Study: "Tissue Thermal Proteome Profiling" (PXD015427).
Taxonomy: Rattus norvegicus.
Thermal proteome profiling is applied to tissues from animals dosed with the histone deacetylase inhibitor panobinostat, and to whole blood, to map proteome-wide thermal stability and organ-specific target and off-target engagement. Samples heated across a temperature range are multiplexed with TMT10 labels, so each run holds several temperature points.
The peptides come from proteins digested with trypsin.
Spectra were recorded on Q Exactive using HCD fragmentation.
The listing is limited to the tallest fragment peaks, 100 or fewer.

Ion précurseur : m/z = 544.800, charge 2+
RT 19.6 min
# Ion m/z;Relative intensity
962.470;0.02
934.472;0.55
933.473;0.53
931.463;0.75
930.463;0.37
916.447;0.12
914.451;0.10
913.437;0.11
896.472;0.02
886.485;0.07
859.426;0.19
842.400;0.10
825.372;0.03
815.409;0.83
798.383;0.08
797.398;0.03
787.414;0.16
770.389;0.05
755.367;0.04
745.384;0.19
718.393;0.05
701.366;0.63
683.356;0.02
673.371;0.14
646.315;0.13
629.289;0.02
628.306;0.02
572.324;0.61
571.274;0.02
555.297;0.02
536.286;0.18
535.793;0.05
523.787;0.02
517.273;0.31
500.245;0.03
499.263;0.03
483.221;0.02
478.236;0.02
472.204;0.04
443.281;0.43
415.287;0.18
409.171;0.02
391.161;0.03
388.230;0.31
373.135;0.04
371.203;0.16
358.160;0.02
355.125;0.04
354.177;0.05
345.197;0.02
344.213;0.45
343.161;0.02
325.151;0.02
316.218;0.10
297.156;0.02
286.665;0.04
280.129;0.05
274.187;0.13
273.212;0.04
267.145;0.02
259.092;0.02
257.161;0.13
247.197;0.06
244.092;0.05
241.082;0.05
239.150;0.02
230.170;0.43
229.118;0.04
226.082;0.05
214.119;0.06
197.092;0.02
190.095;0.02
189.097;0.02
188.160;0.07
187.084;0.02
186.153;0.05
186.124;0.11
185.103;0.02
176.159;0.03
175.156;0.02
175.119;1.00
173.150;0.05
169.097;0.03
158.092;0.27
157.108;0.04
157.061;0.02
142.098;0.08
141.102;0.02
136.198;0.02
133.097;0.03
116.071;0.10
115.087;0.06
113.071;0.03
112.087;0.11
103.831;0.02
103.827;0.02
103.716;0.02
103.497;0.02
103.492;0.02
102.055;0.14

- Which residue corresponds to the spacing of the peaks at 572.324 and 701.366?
  Delta = 129.042; match: glutamate (E) (residue mass 129.043).

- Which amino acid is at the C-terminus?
  That is arginine (R).

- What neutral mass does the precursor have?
  Neutral mass: 1087.585 Da; formula: (m/z − 1.00728) × 2.

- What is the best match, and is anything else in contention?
  [TMT6plex]-NVEENVR - firm

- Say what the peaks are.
  y1 175.12; b5 815.41; b4 701.37; b3 572.32; b1 344.21; whole tag 230.17; b2 443.28; y4 517.27; y3 388.23; y1-NH3 158.09; y6 745.38; a2 415.29; parent-NH3^2+ 536.29; y3-NH3 371.20; a5 787.41; a4 673.37; imm(E) 102.06; y2-NH3 257.16; y5 646.32; y2 274.19; imm(R-NH3) 112.09; int(NV-CO) 186.12; a1 316.22; b5-NH3 798.38; int(NV) 214.12; parent-H2O^2+ 535.79; int(EN) 244.09; int(EE-H2O) 241.08; int(EN-H2O) 226.08; int(VEEN) 472.20; int(VE) 229.12; y1-H2O 157.11; int(EEN-H2O) 355.13; int(EEN) 373.14; b5-H2O 797.40; y4-NH3 500.25; y4-H2O 499.26; int(EE) 259.09; b6-H2O 896.47; y5-H2O 628.31; int(VEE) 358.16; int(ENV) 343.16; int(ENV-H2O) 325.15; y5-NH3 629.29; b4-H2O 683.36; b3-NH3 555.30

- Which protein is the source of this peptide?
  Alpha-1-macroglobulin (A1m, Q63041), residues 1202 to 1208; the same sequence is also encoded elsewhere (other genes: 1).